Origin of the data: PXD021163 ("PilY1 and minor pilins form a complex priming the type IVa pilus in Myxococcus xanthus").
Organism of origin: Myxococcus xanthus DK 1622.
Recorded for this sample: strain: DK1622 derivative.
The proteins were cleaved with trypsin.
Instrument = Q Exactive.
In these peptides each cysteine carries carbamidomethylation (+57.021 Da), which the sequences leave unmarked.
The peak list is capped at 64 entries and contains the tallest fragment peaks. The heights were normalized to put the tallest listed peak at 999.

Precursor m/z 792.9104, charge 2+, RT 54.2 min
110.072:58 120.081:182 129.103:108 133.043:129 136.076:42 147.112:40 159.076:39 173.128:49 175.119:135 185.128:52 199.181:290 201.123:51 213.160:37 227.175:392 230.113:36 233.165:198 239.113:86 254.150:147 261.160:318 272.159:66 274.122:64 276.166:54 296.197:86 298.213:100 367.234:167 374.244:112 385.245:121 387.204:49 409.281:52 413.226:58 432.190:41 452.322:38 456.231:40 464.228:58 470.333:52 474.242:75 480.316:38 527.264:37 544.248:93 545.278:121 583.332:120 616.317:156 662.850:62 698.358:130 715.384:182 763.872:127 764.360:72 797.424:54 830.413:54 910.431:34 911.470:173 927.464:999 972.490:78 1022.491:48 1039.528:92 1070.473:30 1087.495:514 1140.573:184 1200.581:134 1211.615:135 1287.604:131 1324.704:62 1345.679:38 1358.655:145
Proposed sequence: LLASLCPDVAAGNQR (very strong)
Modifications: only the fixed ones | Calculated mass: 1583.8090 Da | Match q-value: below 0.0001 | Organism: Myxococcus xanthus | Precursor neutral mass: 1583.806 Da
Peak identities:
110.072 58 ?
120.081 182 ?
129.103 108 ?
133.043 129 immonium C(cam)
136.076 42 ?
147.112 40 ?
159.076 39 int(AS)
173.128 49 int(SL-CO)
175.119 135 y1
185.128 52 int(LA)
199.181 290 a2
201.123 51 int(SL)
213.160 37 ?
227.175 392 b2
230.113 36 ?
233.165 198 ?
239.113 86 ?
254.150 147 int(LAS-H2O)
261.160 318 ?
272.159 66 int(LAS)
274.122 64 int(LC)
276.166 54 ?
296.197 86 ?
298.213 100 b3
367.234 167 b4-H2O
374.244 112 ?
385.245 121 b4
387.204 49 ?
409.281 52 ?
413.226 58 ?
432.190 41 int(ASLC)
452.322 38 ?
456.231 40 y4-H2O
464.228 58 ?
470.333 52 ?
474.242 75 y4
480.316 38 b5-H2O
527.264 37 ?
544.248 93 y10++
545.278 121 y5
583.332 120 ?
616.317 156 y6
662.850 62 ?
698.358 130 y7-NH3
715.384 182 y7
763.872 127 ?
764.360 72 ?
797.424 54 ?
830.413 54 y8
910.431 34 y9-NH3
911.470 173 ?
927.464 999 y9
972.490 78 ?
1022.491 48 ?
1039.528 92 ?
1070.473 30 y10-NH3
1087.495 514 y10
1140.573 184 ?
1200.581 134 y11
1211.615 135 ?
1287.604 131 y12
1324.704 62 ?
1345.679 38 ?
1358.655 145 y13